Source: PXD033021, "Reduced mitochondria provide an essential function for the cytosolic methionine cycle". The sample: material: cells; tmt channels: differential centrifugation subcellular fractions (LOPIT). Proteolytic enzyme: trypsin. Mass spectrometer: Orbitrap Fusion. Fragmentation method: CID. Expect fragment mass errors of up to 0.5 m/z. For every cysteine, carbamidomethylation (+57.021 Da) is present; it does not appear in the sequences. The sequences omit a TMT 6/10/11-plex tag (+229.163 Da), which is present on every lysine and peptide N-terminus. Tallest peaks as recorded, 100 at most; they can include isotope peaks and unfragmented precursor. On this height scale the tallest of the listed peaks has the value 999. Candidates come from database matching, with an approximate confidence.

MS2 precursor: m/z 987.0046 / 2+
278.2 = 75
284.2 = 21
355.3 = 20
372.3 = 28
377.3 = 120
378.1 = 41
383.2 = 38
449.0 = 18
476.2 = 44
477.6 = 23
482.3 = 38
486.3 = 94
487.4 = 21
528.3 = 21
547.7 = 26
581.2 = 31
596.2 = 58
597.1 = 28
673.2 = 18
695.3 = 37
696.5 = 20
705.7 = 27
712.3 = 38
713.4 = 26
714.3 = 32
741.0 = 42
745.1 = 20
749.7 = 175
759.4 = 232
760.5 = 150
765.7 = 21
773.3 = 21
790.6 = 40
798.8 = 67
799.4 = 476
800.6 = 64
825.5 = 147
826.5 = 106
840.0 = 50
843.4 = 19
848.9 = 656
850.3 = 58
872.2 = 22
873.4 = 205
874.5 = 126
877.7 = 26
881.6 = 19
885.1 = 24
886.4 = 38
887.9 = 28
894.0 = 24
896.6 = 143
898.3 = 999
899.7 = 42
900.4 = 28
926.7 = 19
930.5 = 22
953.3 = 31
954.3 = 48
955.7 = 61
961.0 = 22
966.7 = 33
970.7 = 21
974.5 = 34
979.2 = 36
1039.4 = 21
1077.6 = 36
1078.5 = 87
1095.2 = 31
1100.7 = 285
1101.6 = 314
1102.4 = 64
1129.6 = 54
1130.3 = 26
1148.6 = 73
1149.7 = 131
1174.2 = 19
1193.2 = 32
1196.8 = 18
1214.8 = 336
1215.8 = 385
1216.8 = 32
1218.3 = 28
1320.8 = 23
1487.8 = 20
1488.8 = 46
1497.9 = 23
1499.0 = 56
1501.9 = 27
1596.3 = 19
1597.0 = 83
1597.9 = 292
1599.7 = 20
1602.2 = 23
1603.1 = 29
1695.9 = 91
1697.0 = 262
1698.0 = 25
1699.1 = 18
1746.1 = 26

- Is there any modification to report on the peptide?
  No, there is none to report.

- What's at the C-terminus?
  C, that is, cysteine.

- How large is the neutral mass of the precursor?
  1971.995 Da, the result of (m/z minus 1.00728) times 2.

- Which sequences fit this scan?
  AANPEIAGFNPDAVVVC (prob. 0.99)

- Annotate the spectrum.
  278.2 y2, 372.3 b2, 377.3 y3, 378.1 y3 13C, 486.3 b3, 487.4 b3 13C, 695.3 b5-NH3, 696.5 b5-NH3 13C, 712.3 b5, 759.4 y7, 825.5 b6, 873.4 y8, 874.5 y8 13C, 896.6 b7, 1077.6 y10, 1100.7 b9, 1148.6 y11, 1196.8 b10-H2O, 1214.8 b10, 1487.8 y14, 1497.9 b13, 1597.0 b14, 1695.9 b15

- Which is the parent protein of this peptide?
  Histidine kinase (PAPYR_703, A0ABQ8UZ95), residues 127 to 143.